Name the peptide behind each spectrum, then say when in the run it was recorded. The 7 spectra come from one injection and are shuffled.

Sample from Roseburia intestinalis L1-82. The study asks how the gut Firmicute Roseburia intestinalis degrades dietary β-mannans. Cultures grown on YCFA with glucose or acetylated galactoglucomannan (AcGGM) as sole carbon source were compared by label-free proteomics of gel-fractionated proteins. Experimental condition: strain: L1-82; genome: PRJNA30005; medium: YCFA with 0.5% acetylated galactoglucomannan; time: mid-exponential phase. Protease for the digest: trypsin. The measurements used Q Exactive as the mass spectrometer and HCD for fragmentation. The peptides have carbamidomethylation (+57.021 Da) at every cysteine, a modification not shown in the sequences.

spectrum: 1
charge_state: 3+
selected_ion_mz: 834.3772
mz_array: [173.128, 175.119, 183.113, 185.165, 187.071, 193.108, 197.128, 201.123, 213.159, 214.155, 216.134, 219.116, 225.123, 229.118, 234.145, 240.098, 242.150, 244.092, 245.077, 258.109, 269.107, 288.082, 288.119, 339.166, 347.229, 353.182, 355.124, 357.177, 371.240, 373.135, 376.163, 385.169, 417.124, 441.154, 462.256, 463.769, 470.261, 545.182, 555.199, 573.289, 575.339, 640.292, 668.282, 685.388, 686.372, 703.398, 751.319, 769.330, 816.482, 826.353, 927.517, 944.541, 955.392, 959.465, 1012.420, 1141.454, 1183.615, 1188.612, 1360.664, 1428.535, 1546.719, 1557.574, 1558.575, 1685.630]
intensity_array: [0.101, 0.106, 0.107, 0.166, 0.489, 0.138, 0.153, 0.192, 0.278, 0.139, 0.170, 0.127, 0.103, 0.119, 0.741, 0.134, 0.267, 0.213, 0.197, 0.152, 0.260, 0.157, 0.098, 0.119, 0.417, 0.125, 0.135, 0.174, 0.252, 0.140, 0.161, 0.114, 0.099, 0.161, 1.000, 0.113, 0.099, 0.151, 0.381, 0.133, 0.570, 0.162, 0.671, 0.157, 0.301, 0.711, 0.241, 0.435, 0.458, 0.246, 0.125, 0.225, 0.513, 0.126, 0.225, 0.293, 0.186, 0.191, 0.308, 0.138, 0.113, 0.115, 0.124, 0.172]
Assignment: HMGDNLTGEGEGDDEQIQIDLSK
Probability: 0.99
Fragment matches: int. LS-28 (173.128), int. LS-18 (183.113), int. GE (187.071), int. LS (201.123), int. QI-28 (214.155), y2-18 (216.134), int. ID (229.118), y2 (234.145), int. EQ-18 (240.098), int. QI (242.150), int. GEG (244.092), int. DE (245.077), int. EQ (258.109), b2 (269.107), int. GDD (288.082), int. TGE (288.119), y3 (347.229), int. DEQ-18 (355.124), int. QID (357.177), int. DEQ (373.135), b7-18(2+) (376.163), b7(2+) (385.169), int. EGDD (417.124), b4 (441.154), y4 (462.256), y8-18(2+) (463.769), int. IQID (470.261), b5 (555.199), y5 (575.339), b6 (668.282), y6-18 (685.388), y6-17 (686.372), y6 (703.398), b7-18 (751.319), b7 (769.330), y7 (816.482), b8 (826.353), y8-17 (927.517), y8 (944.541), b9 (955.392), b10 (1012.420), b11 (1141.454), y10 (1188.612), y12 (1360.664), b14 (1428.535), y14 (1546.719), b15 (1557.574), b15 isotope (1558.575), b16 (1685.630)
Eluted at 31.7 min

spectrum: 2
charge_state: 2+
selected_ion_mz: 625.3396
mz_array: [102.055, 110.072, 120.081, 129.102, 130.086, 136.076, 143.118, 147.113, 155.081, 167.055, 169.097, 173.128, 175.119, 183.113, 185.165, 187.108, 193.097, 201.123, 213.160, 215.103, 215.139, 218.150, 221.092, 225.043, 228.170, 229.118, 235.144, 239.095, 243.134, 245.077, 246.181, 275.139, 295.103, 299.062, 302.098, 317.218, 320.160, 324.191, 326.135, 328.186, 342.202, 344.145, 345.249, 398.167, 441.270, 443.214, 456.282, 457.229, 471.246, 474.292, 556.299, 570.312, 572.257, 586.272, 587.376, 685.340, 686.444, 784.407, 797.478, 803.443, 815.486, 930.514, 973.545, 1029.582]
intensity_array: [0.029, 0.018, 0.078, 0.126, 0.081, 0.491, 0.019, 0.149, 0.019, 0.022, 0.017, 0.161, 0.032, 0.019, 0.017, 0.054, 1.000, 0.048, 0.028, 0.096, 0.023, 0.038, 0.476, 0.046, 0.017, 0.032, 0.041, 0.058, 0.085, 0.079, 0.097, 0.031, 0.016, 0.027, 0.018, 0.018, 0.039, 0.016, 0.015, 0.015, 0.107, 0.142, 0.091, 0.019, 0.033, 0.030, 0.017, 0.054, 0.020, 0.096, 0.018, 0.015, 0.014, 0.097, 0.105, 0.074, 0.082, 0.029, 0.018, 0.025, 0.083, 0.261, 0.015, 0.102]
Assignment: GYVDEVLEVVK
Probability: 0.99
Fragment matches: imm. E (102.055), y1-18 (129.102), y1-17 (130.086), imm. Y (136.076), y1 (147.113), int. VL-28 (185.165), int. VD-28 (187.108), a2 (193.097), int. EV-28 (201.123), int. VL (213.160), int. VD (215.103), int. LE-28 (215.139), b2 (221.092), y2-18 (228.170), int. EV (229.118), int. LE (243.134), int. DE (245.077), y2 (246.181), b3 (320.160), int. EVL-18 (324.191), int. VDE-18 (326.135), int. EVV (328.186), int. EVL (342.202), int. VDE (344.145), y3 (345.249), int. VLEV (441.270), int. VDEV (443.214), y4-18 (456.282), int. DEVL (457.229), int. EVLE (471.246), y4 (474.292), y5 (587.376), y6 (686.444), y7-18 (797.478), y7 (815.486), y8 (930.514), y9 (1029.582)
Eluted at 46.1 min

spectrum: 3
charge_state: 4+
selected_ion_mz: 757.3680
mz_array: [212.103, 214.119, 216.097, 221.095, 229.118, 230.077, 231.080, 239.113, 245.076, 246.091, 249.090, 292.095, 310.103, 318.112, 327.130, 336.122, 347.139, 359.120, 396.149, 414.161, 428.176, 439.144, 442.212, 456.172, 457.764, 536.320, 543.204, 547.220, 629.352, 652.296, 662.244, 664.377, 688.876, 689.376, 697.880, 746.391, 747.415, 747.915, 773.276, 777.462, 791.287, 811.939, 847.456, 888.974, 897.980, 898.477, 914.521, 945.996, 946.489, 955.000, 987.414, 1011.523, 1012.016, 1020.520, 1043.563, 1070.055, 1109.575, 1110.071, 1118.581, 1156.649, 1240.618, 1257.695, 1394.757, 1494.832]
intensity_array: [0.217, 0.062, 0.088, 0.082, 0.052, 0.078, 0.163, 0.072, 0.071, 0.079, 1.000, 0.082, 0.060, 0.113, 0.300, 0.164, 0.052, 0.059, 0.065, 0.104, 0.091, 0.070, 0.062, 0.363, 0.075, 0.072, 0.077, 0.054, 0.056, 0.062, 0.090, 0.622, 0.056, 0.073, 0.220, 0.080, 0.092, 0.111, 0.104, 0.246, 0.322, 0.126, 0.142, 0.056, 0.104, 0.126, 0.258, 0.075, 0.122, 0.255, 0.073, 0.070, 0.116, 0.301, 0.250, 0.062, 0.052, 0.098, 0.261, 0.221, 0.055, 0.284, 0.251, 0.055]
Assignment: M(ox)TSPNDEPVMNTAEVHTIEHLGATFLR
Probability: 0.99
Fragment matches: int. PN (212.103), int. NT (216.097), a2 (221.095), int. EV (229.118), int. ND (230.077), b2-18 (231.080), int. HT (239.113), int. DE (245.076), int. MN (246.091), b2 (249.090), b3-18 (318.112), int. PND (327.130), b3 (336.122), int. MNT (347.139), int. NDE (359.120), int. SPND (414.161), int. PVMN (442.212), int. PNDE (456.172), y8(2+) (457.764), y4 (536.320), b5 (547.220), y11(2+) (629.352), int. PNDEPV (652.296), b6 (662.244), y6 (664.377), y12-18(2+) (688.876), y12-18(2+) isotope (689.376), y12(2+) (697.880), y13(2+) (747.415), y13(2+) isotope (747.915), b7-18 (773.276), y7 (777.462), b7 (791.287), y14(2+) (811.939), y15(2+) (847.456), y16-18(2+) (888.974), y16(2+) (897.980), y16(2+) isotope (898.477), y8 (914.521), y17-18(2+) (945.996), y17-17(2+) (946.489), y17(2+) (955.000), b9 (987.414), y18-18(2+) (1011.523), y18-17(2+) (1012.016), y18(2+) (1020.520), y9 (1043.563), y19(2+) (1070.055), y20-18(2+) (1109.575), y20-17(2+) (1110.071), y20(2+) (1118.581), y10 (1156.649), y22(2+) (1240.618), y11 (1257.695), y12 (1394.757)
Eluted at 45.0 min

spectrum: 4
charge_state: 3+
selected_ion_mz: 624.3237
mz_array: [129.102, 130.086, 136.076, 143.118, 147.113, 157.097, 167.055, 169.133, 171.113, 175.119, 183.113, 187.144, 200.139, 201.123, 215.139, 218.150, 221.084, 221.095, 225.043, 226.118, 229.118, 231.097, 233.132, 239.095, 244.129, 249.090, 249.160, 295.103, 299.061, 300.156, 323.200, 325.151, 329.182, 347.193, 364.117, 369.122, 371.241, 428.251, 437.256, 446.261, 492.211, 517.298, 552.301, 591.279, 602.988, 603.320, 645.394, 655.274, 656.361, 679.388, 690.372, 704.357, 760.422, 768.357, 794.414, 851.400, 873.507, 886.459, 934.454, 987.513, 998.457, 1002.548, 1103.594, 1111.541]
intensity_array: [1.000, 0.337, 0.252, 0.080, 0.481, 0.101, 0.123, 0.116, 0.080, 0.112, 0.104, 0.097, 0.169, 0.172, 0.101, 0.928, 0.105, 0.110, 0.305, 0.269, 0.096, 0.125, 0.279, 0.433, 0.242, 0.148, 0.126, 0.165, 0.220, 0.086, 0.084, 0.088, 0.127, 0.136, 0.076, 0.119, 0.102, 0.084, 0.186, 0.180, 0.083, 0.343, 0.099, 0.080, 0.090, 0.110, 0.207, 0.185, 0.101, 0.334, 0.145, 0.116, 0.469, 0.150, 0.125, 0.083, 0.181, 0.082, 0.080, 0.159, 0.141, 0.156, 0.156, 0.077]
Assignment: M(ox)TDKYITEIDKAVEAK
Probability: 0.99
Fragment matches: y1-18 (129.102), y1-17 (130.086), imm. Y (136.076), int. AV-28 (143.118), y1 (147.113), int. AV (171.113), int. IT-28 (187.144), y2-18 (200.139), y2-17 (201.123), int. IT (215.139), y2 (218.150), a2 (221.095), int. ID (229.118), int. TE (231.097), int. DK (244.129), b2 (249.090), int. AVE (300.156), y6(2+) (323.200), y3-18 (329.182), y3 (347.193), b3 (364.117), y4-18 (428.251), y8(2+) (437.256), y4 (446.261), b4 (492.211), y5 (517.298), y10(2+) (552.301), b5-64 (591.279), precursor-64(3+) (602.988), precursor-64(3+) isotope (603.320), y6 (645.394), b5 (655.274), y12(2+) (690.372), b6-64 (704.357), y7 (760.422), b6 (768.357), b7-18 (851.400), y8 (873.507), b8-64 (934.454), b8 (998.457), y9 (1002.548), y10 (1103.594), b9 (1111.541)
Eluted at 23.5 min

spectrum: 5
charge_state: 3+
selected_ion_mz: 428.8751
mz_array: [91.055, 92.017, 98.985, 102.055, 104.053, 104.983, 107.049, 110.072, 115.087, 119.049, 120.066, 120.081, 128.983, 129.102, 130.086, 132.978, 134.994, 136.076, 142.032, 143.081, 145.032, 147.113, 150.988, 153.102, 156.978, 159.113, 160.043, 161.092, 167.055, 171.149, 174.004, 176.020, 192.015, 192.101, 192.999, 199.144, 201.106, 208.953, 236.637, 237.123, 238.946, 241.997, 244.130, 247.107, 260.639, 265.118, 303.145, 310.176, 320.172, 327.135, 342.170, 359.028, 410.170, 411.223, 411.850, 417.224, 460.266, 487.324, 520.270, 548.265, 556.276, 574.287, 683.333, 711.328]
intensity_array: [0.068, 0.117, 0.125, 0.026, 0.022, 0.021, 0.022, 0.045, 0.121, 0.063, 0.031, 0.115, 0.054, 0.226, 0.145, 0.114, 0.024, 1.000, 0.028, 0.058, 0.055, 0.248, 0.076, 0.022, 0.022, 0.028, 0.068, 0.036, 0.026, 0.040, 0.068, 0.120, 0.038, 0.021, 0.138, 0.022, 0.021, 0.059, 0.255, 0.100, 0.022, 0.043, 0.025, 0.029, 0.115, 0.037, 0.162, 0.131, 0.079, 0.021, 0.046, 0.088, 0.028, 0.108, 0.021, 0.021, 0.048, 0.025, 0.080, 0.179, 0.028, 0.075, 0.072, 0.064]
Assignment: YRPMYYTYK
Probability: 0.99
Fragment matches: imm. M (104.053), y1-18 (129.102), y1-17 (130.086), imm. Y (136.076), y1 (147.113), int. YT-28 (237.123), int. YT-18 (247.107), int. YT (265.118), b2-17 (303.145), y2 (310.176), b2 (320.172), int. YY (327.135), y3 (411.223), b3 (417.224), a4 (520.270), b4 (548.265), y4-18 (556.276), y4 (574.287), a5 (683.333), b5 (711.328)
Eluted at 17.4 min

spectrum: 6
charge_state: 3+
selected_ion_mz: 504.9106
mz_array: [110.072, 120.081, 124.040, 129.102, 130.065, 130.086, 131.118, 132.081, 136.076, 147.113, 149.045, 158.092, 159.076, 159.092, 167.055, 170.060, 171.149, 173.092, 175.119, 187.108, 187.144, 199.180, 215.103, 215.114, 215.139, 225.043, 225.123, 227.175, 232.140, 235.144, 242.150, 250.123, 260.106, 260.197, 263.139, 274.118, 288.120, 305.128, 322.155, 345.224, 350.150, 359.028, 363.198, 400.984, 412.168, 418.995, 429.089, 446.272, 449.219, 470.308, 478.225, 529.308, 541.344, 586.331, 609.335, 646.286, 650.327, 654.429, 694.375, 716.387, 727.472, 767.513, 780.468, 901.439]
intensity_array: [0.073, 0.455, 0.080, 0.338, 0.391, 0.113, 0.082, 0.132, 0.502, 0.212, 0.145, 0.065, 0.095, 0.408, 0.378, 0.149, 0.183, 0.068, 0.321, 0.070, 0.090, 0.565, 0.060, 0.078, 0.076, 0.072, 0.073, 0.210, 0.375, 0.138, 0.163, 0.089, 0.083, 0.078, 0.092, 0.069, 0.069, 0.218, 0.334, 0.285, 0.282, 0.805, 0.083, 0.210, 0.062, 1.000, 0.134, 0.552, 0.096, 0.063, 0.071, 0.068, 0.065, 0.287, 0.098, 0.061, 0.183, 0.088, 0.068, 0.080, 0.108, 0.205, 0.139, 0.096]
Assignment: WYVVDAEGM(ox)TLGR
Probability: 0.99
Fragment matches: imm. Y (136.076), y1-17 (158.092), imm. W (159.092), y1 (175.119), y2-17 (215.114), y2 (232.140), a2 (322.155), y3 (345.224), b2 (350.150), y4 (446.272), b3 (449.219), y5-64 (529.308), y6-64 (586.331), y6 (650.327), y9-64 (901.439)
Eluted at 35.1 min

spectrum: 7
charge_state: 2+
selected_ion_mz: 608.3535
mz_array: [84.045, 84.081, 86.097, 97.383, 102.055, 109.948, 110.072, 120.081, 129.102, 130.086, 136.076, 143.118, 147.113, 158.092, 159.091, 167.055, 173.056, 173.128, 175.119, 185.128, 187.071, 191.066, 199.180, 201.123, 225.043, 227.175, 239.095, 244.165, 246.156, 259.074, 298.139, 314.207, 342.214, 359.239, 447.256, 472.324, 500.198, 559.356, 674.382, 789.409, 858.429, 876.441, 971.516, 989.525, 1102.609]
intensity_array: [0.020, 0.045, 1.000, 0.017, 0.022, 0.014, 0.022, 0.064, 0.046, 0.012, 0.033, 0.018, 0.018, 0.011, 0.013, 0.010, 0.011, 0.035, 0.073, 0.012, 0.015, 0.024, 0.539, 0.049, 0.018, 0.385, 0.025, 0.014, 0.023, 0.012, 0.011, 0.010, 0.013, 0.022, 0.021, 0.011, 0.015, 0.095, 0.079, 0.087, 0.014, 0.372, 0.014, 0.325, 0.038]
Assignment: ILISDDSILAR
Probability: 0.99
Fragment matches: imm. L/I (86.097), y1-17 (158.092), int. IS-28 (173.128), y1 (175.119), int. LA (185.128), a2 (199.180), int. IS (201.123), b2 (227.175), y2 (246.156), int. LIS (314.207), y3-17 (342.214), y3 (359.239), y4 (472.324), y5 (559.356), y6 (674.382), y7 (789.409), y8-18 (858.429), y8 (876.441), y9-18 (971.516), y9 (989.525), y10 (1102.609)
Eluted at 37.1 min